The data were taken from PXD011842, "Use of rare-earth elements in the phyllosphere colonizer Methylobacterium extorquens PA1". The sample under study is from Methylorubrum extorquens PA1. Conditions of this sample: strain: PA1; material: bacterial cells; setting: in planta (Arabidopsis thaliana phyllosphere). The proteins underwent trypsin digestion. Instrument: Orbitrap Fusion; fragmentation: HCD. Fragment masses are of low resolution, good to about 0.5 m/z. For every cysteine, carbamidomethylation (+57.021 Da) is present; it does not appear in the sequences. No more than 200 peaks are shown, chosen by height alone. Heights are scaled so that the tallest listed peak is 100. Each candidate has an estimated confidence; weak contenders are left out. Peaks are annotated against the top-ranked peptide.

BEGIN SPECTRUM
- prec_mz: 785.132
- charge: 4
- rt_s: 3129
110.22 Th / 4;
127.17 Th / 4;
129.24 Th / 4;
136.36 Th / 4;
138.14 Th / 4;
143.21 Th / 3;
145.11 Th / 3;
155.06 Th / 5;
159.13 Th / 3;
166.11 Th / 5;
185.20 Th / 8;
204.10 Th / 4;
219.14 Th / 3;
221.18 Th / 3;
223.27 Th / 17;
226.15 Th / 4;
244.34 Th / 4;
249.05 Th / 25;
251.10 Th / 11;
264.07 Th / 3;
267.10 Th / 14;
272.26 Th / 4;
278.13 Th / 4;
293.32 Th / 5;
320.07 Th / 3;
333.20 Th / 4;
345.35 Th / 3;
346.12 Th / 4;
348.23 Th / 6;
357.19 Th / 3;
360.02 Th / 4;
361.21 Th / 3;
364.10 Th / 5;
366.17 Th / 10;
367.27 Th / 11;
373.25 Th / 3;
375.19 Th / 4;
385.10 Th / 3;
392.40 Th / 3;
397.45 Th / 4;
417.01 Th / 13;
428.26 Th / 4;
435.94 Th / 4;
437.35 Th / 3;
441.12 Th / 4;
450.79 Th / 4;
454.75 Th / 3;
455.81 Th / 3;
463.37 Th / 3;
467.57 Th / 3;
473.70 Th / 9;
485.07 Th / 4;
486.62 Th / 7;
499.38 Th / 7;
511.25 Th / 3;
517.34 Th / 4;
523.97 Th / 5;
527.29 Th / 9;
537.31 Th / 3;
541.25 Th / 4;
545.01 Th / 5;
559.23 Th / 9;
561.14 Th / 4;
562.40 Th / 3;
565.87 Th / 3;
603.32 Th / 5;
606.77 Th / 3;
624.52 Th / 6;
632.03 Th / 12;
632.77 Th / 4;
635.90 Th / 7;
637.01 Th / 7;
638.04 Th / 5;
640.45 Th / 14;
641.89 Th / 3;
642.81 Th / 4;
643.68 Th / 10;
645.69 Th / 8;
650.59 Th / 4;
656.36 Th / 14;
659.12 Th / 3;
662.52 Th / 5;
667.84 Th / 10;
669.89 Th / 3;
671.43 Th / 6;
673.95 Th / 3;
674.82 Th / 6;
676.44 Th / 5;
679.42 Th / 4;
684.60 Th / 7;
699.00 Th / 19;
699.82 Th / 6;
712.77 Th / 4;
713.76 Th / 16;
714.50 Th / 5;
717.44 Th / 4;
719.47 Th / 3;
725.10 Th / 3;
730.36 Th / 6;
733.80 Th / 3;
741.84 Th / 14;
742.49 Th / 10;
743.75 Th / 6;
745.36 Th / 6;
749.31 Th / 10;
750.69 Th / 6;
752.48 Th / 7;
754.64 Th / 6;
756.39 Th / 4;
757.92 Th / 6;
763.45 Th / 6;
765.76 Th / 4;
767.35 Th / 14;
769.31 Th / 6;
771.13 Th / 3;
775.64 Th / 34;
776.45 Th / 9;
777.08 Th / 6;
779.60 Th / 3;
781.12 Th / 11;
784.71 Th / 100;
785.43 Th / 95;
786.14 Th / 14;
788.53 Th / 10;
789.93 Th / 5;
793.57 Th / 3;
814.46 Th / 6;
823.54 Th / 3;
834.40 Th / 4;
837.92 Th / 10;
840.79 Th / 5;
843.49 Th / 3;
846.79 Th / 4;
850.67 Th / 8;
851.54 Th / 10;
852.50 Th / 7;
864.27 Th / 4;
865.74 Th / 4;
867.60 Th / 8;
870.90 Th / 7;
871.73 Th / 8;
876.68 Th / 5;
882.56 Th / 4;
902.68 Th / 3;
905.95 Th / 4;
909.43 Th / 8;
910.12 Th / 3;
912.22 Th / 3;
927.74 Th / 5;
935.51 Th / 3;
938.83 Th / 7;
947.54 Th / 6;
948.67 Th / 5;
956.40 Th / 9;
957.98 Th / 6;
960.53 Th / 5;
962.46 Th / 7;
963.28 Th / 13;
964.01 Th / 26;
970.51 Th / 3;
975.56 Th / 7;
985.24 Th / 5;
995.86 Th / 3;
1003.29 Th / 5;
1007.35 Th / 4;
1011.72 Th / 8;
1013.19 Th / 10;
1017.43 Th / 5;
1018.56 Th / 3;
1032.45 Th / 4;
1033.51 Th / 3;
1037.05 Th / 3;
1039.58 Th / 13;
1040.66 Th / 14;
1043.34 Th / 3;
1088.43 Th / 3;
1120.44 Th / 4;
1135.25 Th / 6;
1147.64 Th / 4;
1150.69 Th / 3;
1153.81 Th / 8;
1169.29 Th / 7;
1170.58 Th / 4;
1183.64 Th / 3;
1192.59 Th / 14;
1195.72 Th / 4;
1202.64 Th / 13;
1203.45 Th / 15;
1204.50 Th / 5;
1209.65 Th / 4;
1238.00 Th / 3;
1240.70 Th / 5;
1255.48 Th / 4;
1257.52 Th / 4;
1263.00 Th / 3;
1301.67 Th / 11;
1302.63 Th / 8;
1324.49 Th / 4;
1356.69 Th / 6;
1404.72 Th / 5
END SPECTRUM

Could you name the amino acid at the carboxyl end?
That is arginine (R).

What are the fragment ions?
* 517.34 = y4
* 719.47 = y6 +TT
* 417.01 = y7^2 +L
* 947.54 = y8 +D
* 834.40 = y14^2
* 1135.25 = y20^2
* 1192.59 = y21^2 +D
* 963.28 = y25^3
* 251.10 = b2 +HL
* 364.10 = b3 +L
* 527.29 = b4 +Y
* 1356.69 = b12
* 1153.81 = b20^2
* 223.27 = a2

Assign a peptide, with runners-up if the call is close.
* HLLYVQDADGDENHHLYAVDLTTGERR: almost certain, 99%

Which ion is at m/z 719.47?
The ion y6 accounts for m/z 719.47: the last 6 residues (TTGERR), charge 1+.

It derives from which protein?
S9 family peptidase (KEC54_01255, A0AAX3WIF9), residues 73 to 99; number of other genes with the same peptide: 3.

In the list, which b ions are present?
b2, b3, b4, b12 and b20.

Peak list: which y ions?
y4, y6, y7, y8, y14, y20, y21 and y25.